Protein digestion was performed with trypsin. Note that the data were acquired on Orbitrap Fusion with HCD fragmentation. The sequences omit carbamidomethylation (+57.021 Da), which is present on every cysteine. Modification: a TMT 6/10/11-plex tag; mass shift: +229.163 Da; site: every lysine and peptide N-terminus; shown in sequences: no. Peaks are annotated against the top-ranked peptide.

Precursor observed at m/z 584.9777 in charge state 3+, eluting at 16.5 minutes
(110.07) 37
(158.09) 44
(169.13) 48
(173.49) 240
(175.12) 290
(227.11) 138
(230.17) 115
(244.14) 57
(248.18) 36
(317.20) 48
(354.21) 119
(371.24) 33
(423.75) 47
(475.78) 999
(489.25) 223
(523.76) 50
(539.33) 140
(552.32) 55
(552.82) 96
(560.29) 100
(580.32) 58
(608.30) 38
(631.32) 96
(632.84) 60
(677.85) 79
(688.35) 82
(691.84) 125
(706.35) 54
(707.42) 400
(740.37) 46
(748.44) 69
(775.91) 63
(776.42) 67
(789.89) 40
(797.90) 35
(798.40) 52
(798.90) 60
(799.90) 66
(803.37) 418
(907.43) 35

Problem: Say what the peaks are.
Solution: y9++ (475.78) | b7 (803.37) | y7 (707.42) | y1 (175.12) | b3 (489.25) | y5 (539.33) | b13++ (691.84) | y7++ (354.21) | tag ion (230.17) | b4 (560.29) | b5 (631.32) | b6 (688.35) | y13++ (632.84) | internal SR (244.14) | b9++ (523.76) | b1 (317.20) | y8-NH3++ (423.75) | b14++ (740.37) | y1-NH3 (158.09) | y3 (371.24)

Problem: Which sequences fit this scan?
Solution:
  SGDAAGDSRPAPAPVR (0.99)

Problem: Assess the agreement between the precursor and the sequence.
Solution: By calculation the m/z is 584.9779, which means an error of -0.3 ppm.

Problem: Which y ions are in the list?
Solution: y1, y3, y5, y7, y9 and y13.